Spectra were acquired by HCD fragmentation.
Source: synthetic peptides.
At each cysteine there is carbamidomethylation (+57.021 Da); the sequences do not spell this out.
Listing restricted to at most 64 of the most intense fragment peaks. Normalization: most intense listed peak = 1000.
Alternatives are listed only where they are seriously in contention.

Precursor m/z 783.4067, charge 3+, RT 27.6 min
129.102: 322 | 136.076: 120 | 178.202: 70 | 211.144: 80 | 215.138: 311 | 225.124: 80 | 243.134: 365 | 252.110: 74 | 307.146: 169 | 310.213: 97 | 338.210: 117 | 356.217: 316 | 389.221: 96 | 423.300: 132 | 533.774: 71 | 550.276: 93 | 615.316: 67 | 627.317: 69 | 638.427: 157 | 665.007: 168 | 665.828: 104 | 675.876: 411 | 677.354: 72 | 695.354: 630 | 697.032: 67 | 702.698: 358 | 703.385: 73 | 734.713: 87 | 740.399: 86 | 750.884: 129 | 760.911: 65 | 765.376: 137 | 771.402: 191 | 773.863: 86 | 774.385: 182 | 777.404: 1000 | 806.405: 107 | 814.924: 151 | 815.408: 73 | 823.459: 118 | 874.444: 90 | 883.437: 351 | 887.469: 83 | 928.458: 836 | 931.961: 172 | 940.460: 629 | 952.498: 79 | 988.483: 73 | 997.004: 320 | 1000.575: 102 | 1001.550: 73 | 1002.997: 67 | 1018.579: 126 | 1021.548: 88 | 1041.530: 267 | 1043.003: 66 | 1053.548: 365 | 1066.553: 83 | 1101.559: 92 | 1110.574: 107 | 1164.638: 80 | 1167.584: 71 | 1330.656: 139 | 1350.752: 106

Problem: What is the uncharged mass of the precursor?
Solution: The expression (m/z − 1.00728) × 3 evaluates to 2347.198 Da.

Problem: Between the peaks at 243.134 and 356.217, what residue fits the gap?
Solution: The two peaks differ by 113.083; this matches leucine or isoleucine (L/I), residue mass 113.084.

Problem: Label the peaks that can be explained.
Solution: 129.102: y1-H2O, 136.076: immonium Y, 215.138: a2, 225.124: b2-H2O, 243.134: b2, 252.110: internal NH, 307.146: y2, 338.210: b3-H2O, 356.217: b3, 389.221: internal KPY, 533.774: y8^2+, 665.007: y16^3+, 665.828: y10^2+, 695.354: y5, 702.698: y17^3+, 703.385: b6-NH3, 740.399: y18^3+, 750.884: y12^2+, 777.404: parent-H2O^3+, 806.405: y13-NH3^2+, 814.924: y13^2+, 823.459: y6, 874.444: y14-H2O^2+, 883.437: y14^2+, 887.469: b8-H2O, 931.961: y15-NH3^2+, 940.460: y15^2+, 952.498: y7, 988.483: y16-NH3^2+, 997.004: y16^2+, 1000.575: b9-H2O, 1001.550: b9-NH3, 1018.579: b9, 1021.548: b17^2+, 1053.548: y17^2+, 1066.553: y8, 1101.559: b18^2+, 1167.584: y9, 1330.656: y10

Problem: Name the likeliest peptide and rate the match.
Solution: ELLINHQGIYTNEKPYKCK
Reliability: 0.99
Other contenders: n/a